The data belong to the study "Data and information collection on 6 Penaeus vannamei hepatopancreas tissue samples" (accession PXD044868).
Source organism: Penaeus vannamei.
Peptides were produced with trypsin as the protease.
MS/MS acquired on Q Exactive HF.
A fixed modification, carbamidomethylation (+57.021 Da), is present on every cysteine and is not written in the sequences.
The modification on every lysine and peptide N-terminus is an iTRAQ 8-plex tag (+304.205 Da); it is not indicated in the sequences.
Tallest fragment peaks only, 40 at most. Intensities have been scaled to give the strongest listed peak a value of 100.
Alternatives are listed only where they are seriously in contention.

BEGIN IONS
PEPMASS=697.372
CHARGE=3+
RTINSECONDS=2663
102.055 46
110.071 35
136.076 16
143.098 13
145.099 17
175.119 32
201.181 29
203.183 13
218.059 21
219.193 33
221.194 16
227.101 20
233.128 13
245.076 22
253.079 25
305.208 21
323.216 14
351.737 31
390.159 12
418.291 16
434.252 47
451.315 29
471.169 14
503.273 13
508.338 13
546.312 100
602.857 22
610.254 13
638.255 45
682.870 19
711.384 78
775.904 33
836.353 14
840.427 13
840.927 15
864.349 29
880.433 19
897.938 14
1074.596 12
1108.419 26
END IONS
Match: VTDEMLLEAM(ox)EGK - very likely, 85%; or anything else - long shot, 15%
Mods: oxidation on M10; Chemical formula: C75[13C]14H152N20[15N]2O30S2; Matched intensity: 11%; Backbone bonds with an ion: 3 of 12; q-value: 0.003; Protein match: Myosin-IA (C7M84_000161, A0A423TXC1); Residues: 622-634; Measured neutral mass: 2089.094 Da
Annotated peaks: {"451.32": "y1", "508.34": "y2", "880.43": "b5", "102.06": "imm. E"}